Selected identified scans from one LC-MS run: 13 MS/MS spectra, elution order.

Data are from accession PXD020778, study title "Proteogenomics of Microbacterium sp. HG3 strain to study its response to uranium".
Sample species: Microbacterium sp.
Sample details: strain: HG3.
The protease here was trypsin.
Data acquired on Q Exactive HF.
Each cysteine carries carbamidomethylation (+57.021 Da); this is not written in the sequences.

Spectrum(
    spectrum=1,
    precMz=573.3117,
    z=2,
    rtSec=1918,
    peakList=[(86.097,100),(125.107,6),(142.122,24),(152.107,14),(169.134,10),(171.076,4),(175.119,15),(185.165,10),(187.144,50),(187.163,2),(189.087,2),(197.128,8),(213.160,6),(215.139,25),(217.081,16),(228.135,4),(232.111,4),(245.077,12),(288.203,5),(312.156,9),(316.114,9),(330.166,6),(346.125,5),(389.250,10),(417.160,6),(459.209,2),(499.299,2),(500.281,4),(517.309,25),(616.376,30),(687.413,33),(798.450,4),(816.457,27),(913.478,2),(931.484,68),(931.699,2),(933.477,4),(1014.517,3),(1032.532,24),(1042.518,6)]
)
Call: LTDEAVQTLR
Match confidence: 99%
Molecular formula: C48H84N14O18
Residues the ladder does not order: none
Peak identities: Imm-L/I at 86.10; y8 at 931.48; a2 at 187.14; y6 at 687.41; y5 at 616.38; y7 at 816.46; y4 at 517.31; b2 at 215.14; y9 at 1032.53; int. TD at 217.08; y1 at 175.12; int. DE at 245.08; y3 at 389.25; int. DEA at 316.11; b3-18 at 312.16; b2-18 at 197.13; int. TDEA at 417.16; b3 at 330.17; int. TDE at 346.13; y2 at 288.20; int. VQ at 228.14; y7-18 at 798.45; y4-17 at 500.28; y9-18 at 1014.52; int. TD-28 at 189.09; y8-18 at 913.48; b4 at 459.21; y4-18 at 499.30

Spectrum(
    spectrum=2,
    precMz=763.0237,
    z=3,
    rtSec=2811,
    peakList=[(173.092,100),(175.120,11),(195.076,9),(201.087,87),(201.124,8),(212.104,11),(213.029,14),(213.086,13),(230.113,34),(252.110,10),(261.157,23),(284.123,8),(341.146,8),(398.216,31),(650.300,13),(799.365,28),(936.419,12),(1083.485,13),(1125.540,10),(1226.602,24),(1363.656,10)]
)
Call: AETQEAFFHTFNTLHDHNK
Match confidence: 90%
Molecular formula: C102H143N29O32
Residues the ladder does not order: A1-E2, T3-F8, F11-L14, H15-D16, N18-K19
Peak identities: a2 at 173.09; b2 at 201.09; int. TQ at 230.11; y3 at 398.22; y10 at 1226.60; y2 at 261.16; y5 at 650.30; b16-18^2+ at 936.42; int. TQ-18 at 212.10; y9 at 1125.54; y11 at 1363.66; int. HN at 252.11; b3-18 at 284.12

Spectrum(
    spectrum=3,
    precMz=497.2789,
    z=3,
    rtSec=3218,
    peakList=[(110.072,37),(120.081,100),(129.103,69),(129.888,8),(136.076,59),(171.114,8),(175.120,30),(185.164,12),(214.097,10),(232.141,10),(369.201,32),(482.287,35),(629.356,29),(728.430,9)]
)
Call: KIEEVYVFLHGR
Match confidence: 99%
Molecular formula: C70H108N18O18
Residues the ladder does not order: K1-Y6
Peak identities: Imm-F at 120.08; Imm-Y at 136.08; Imm-H at 110.07; y4 at 482.29; y3 at 369.20; y1 at 175.12; y5 at 629.36; y2 at 232.14; y6 at 728.43

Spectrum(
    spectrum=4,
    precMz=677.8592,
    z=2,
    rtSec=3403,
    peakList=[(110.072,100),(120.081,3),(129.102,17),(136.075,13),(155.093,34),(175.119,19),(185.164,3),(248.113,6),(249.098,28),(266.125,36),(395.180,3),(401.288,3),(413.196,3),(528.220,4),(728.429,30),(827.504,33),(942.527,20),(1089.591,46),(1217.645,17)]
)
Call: HQFDVPTELIR
Match confidence: 99%
Molecular formula: C61H95N17O18
Residues the ladder does not order: P6-E8
Peak identities: Imm-H at 110.07; y9 at 1089.59; b2 at 266.13; y7 at 827.50; y6 at 728.43; b2-17 at 249.10; y8 at 942.53; y1 at 175.12; y10 at 1217.65; b2-18 at 248.11; b4 at 528.22; b3-18 at 395.18; y3 at 401.29; Imm-F at 120.08; b3 at 413.20

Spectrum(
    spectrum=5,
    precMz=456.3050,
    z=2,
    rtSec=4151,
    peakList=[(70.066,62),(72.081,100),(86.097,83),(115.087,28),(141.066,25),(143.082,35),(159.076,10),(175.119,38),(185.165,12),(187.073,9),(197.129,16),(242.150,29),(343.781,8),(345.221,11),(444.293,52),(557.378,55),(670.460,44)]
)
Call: AAVLLGVLR
Match confidence: 99%
Molecular formula: C42H78N12O10
Residues the ladder does not order: G6-L8
Peak identities: Imm-V at 72.08; Imm-L/I at 86.10; y5 at 557.38; y4 at 444.29; y6 at 670.46; y1 at 175.12; b2 at 143.08; b3 at 242.15; a2 at 115.09

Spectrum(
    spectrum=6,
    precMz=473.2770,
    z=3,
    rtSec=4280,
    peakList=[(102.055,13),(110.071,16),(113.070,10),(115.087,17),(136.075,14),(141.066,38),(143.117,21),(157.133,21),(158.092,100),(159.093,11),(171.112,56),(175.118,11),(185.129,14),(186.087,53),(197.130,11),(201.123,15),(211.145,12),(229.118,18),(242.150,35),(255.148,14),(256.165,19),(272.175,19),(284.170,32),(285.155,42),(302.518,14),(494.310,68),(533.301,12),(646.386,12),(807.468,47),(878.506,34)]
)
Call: NAVAALAAELPLHK
Match confidence: 90%
Molecular formula: C64H108N18O18
Residues the ladder does not order: N1-A2, A4-L6, A8-L10, P11-L12, H13-K14
Peak identities: a2 at 158.09; y4 at 494.31; int. AV at 171.11; b2 at 186.09; y7 at 807.47; b3 at 285.16; int. AVA at 242.15; y8 at 878.51; y2 at 284.17; int. AV-28 at 143.12; int. AL-28 at 157.13; int. AAL at 256.17; Imm-H at 110.07; int. AL at 185.13; Imm-E at 102.06; int. LP at 211.15

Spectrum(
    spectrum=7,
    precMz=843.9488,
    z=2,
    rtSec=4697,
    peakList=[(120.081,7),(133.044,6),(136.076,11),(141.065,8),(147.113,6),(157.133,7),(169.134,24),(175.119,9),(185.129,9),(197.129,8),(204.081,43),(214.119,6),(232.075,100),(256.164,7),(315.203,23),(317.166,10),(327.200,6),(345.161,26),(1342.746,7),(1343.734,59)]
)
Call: CAIPVDQTVFAGLPAK
Match confidence: 90%
Molecular formula: C76H123N19O22S
Residues the ladder does not order: C1-A2, P4-L13, P14-A15
Peak identities: b2 at 232.08; a2 at 204.08; b3 at 345.16; int. PV-28 at 169.13; y3 at 315.20; a3 at 317.17; int. AI at 185.13; int. PV at 197.13; y13 at 1342.75; int. AI-28 at 157.13; Imm-F at 120.08; a1 at 133.04; y1 at 147.11

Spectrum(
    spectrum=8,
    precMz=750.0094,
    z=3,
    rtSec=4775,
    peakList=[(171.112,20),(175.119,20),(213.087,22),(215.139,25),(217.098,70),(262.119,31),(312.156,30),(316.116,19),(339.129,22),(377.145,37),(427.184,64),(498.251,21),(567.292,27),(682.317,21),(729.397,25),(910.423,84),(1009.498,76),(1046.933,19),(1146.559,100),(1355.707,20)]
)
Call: FNDEAPDVDVHVLDDFSTGR
Match confidence: 90%
Molecular formula: C97H142N26O36
Residues the ladder does not order: F1-N2, E4-V10, L13-D14, F16-G19
Peak identities: y10 at 1146.56; y8 at 910.42; y9 at 1009.50; int. PDVD at 427.18; b3 at 377.15; b2 at 262.12; int. PDV at 312.16; y5 at 567.29; int. PD at 213.09; y6 at 682.32; y1 at 175.12; int. DEA at 316.12

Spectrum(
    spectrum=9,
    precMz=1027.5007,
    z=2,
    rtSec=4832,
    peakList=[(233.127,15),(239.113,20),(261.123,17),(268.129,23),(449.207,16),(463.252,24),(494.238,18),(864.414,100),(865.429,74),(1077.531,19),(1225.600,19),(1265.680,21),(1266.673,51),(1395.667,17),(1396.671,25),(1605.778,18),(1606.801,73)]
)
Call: YPTSPLGNFNVPSSVSTMR
Match confidence: 90%
Molecular formula: C90H140N24O29S
Residues the ladder does not order: Y1-P2, T3-S4, P5-L6, G7-F9, N10-V11, P12-V15, S16-R19
Peak identities: y8 at 864.41; y13 isotope at 1396.67; y10 at 1077.53; y4 at 494.24; y13 at 1395.67; b2 at 261.12; b4 at 449.21; a2 at 233.13

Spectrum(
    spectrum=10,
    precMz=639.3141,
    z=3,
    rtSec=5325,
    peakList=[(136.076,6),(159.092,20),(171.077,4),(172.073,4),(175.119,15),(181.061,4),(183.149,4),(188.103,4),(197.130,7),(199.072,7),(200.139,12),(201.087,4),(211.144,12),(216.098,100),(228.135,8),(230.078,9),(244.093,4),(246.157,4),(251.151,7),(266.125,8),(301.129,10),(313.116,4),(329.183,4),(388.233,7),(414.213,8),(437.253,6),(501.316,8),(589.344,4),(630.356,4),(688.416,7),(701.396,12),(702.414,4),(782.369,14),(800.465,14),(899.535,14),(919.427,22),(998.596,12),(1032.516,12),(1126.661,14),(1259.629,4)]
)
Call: GADNLWNLLHTEDYVR
Match confidence: 90%
Molecular formula: C85H126N24O27
Residues the ladder does not order: G1-D3, N4-W6, N7-L8, T11-D13, Y14-V15
Peak identities: a3 at 216.10; y7 at 919.43; Imm-W at 159.09; y1 at 175.12; y6 at 782.37; int. NL-28 at 200.14; y8 at 1032.52; int. WN at 301.13; int. DN at 230.08; int. NL at 228.14; int. NLW at 414.21; int. LH at 251.15; Imm-Y at 136.08; y3 at 437.25; y10 at 1259.63; b3 at 244.09

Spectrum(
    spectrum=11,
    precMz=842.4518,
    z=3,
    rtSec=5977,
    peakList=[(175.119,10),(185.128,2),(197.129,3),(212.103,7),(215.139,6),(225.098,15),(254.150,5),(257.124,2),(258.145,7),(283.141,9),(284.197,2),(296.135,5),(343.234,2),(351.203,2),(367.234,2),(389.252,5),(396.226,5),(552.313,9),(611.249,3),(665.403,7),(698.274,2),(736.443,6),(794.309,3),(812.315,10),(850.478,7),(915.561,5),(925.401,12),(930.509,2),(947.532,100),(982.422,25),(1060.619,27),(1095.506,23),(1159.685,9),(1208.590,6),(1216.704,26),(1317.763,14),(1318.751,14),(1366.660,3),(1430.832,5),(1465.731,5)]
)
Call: SHAADESNIGLLTGVLPNAIYTIR
Match confidence: 99%
Molecular formula: C111H181N31O36
Residues the ladder does not order: S1-H2, A4-S7, N18-A19, T22-I23
Peak identities: y8 at 947.53; y9 at 1060.62; y11 at 1216.70; b10 at 982.42; b11 at 1095.51; b2 at 225.10; y12 at 1317.76; b9 at 925.40; b8 at 812.32; y1 at 175.12; y10 at 1159.69; y4 at 552.31; int. PNA at 283.14; int. TGV at 258.15; y5 at 665.40; int. PN at 212.10; y7 at 850.48; b12 at 1208.59; int. LT at 215.14; int. LPNA at 396.23; b3 at 296.14; y13 at 1430.83; y3 at 389.25; b15 at 1465.73; b14 at 1366.66; b8-18 at 794.31; int. LT-18 at 197.13; b7 at 698.27; int. IGL at 284.20; int. AI at 185.13; int. GVLP at 367.23; y8-17 at 930.51

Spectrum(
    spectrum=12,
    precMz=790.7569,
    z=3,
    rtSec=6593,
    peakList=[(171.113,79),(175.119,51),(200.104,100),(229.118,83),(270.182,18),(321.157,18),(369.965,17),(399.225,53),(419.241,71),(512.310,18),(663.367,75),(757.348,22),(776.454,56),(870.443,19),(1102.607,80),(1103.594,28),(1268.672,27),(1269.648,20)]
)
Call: GIVELIAERGDDPTQLMLPFR
Match confidence: 90%
Molecular formula: C105H172N28O32S
Residues the ladder does not order: G1-I2, I6-D12, P13-Q15, M17-L18, P19-F20
Peak identities: int. VE at 229.12; y9 at 1102.61; b2 at 171.11; y5 at 663.37; y3 at 419.24; y6 at 776.45; b4 at 399.23; y1 at 175.12; b3 at 270.18; b5 at 512.31

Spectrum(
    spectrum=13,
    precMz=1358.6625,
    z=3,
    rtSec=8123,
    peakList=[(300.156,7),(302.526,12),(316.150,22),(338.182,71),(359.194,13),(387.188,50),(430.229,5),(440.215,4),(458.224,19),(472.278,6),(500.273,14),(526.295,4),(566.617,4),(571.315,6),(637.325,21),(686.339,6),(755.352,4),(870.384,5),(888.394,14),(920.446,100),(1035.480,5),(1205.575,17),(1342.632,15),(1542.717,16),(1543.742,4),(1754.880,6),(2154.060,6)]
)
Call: ISDALADSDISSSVSAALEETSAVLVAEHGLDPADLADYR
Match confidence: 90%
Molecular formula: C173H277N45O68
Residues the ladder does not order: I1-D3, S8-D9, I10-V24, L25-V26, A27-E28, G30-L31, P33-D35, L36-D38, Y39-R40
Peak identities: y8 at 920.45; y2 at 338.18; b4 at 387.19; b3 at 316.15; y5 at 637.33; y11 at 1205.58; y14 at 1542.72; y12 at 1342.63; b5 at 500.27; b9 at 888.39; a4 at 359.19; int. DAL at 300.16; b7 at 686.34; y16 at 1754.88; a5 at 472.28; b6 at 571.32; b9-18 at 870.38; y9 at 1035.48; b8-18 at 755.35